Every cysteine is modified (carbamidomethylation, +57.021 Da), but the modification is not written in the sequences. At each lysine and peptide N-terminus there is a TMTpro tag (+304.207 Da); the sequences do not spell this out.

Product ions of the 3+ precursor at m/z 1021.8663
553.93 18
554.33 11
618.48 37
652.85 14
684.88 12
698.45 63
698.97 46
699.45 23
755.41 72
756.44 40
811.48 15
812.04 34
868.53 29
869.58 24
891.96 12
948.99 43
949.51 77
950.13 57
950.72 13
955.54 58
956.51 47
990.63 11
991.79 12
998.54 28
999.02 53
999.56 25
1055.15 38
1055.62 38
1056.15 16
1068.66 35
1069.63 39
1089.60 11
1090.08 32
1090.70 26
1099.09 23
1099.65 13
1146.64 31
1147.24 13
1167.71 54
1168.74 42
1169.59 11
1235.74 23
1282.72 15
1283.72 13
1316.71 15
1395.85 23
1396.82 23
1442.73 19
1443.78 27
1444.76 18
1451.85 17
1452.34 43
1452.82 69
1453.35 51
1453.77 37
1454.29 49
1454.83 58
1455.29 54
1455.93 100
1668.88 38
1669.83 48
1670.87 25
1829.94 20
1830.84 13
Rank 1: LKQQECPECDVLSLGTYTASR (almost certain)
Mods: only the fixed ones; Calculated monoisotopic mass: 3062.5662 Da; Mass error: +3.5 ppm; Bond coverage: 11 of 20; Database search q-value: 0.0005; Protein match: Alpha-1,6-mannosyl-glycoprotein 2-beta-N-acetylglucosaminyltransferase (MGAT2, G7MXP7); Position in protein: 278-298; Taxon: Macaca mulatta; Order taken from the database: L1-Q4, P7-E8, T16-R21
Marked peaks: b4(2+) 553.93, b5(2+) 618.48, y6 698.45, y7 755.41, y7 13C 756.44, b8(2+) 811.48, y8 868.53, b10(2+) 948.99, y9 955.54, b11(2+) 998.54, b12(2+) 1055.15, y10 1068.66, y11 1167.71, y11 13C 1168.74, b5 1235.74, y12 1282.72, y12 13C 1283.72, b6 1395.85, b6 13C 1396.82, y13 1442.73, y15 1668.88, y15 13C 1669.83

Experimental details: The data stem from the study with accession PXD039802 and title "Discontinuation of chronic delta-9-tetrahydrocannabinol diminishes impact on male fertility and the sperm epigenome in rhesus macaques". Organism of origin: Macaca mulatta. Sample details: run type: fraction series; material: seminal fluid; mixed conditions: pre-THC, moderate THC, heavy THC and post-discontinuation samples plus pooled reference. Enzymatic digestion was performed using trypsin. The data come from Orbitrap Fusion. Expect fragment mass errors of up to 0.5 m/z.